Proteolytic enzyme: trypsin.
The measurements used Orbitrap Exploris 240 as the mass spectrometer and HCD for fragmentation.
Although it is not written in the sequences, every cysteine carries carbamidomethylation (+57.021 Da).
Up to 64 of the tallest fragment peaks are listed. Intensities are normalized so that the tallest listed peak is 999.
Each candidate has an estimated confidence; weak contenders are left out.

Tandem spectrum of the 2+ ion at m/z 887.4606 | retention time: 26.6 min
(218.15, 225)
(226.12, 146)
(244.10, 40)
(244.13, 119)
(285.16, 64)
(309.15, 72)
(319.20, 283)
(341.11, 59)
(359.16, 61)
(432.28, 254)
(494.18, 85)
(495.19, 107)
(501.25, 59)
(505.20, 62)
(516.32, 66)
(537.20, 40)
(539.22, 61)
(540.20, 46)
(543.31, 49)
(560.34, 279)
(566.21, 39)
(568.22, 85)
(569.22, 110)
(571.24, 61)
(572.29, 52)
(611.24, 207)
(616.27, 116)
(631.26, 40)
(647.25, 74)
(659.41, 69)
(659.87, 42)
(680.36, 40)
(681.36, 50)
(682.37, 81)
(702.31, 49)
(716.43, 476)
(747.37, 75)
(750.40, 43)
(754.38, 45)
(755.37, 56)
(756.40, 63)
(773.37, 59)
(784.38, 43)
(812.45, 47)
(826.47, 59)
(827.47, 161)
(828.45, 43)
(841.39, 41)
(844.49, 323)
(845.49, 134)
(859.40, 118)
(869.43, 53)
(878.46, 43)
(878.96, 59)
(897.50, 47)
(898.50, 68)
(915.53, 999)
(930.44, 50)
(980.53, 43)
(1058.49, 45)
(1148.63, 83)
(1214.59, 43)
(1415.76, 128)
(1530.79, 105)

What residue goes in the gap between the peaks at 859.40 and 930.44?
Peak-to-peak difference 71.04; matches alanine (A), residue mass 71.04.

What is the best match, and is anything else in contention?
1. GSVDN[-17.0265]GAFKAQGVQLTAK 85%

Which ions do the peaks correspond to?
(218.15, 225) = y2
(226.12, 146) = b3-18
(244.10, 40) = unassigned
(244.13, 119) = b3
(285.16, 64) = internal QGV
(309.15, 72) = unassigned
(319.20, 283) = y3
(341.11, 59) = unassigned
(359.16, 61) = b4
(432.28, 254) = y4
(494.18, 85) = unassigned
(495.19, 107) = b6-18
(501.25, 59) = unassigned
(505.20, 62) = unassigned
(516.32, 66) = unassigned
(537.20, 40) = unassigned
(539.22, 61) = unassigned
(540.20, 46) = unassigned
(543.31, 49) = y5-17
(560.34, 279) = y5
(566.21, 39) = b7-18
(568.22, 85) = unassigned
(569.22, 110) = unassigned
(571.24, 61) = unassigned
(572.29, 52) = unassigned
(611.24, 207) = unassigned
(616.27, 116) = unassigned
(631.26, 40) = unassigned
(647.25, 74) = unassigned
(659.41, 69) = y6
(659.87, 42) = y13^2
(680.36, 40) = unassigned
(681.36, 50) = unassigned
(682.37, 81) = unassigned
(702.31, 49) = unassigned
(716.43, 476) = y7
(747.37, 75) = unassigned
(750.40, 43) = unassigned
(754.38, 45) = unassigned
(755.37, 56) = unassigned
(756.40, 63) = unassigned
(773.37, 59) = unassigned
(784.38, 43) = unassigned
(812.45, 47) = unassigned
(826.47, 59) = y8-18
(827.47, 161) = y8-17
(828.45, 43) = unassigned
(841.39, 41) = b9-18
(844.49, 323) = y8
(845.49, 134) = unassigned
(859.40, 118) = b9
(869.43, 53) = unassigned
(878.46, 43) = prec-18^2
(878.96, 59) = prec-17^2
(897.50, 47) = y9-18
(898.50, 68) = y9-17
(915.53, 999) = y9
(930.44, 50) = b10
(980.53, 43) = unassigned
(1058.49, 45) = b11
(1148.63, 83) = unassigned
(1214.59, 43) = b13
(1415.76, 128) = y14
(1530.79, 105) = y15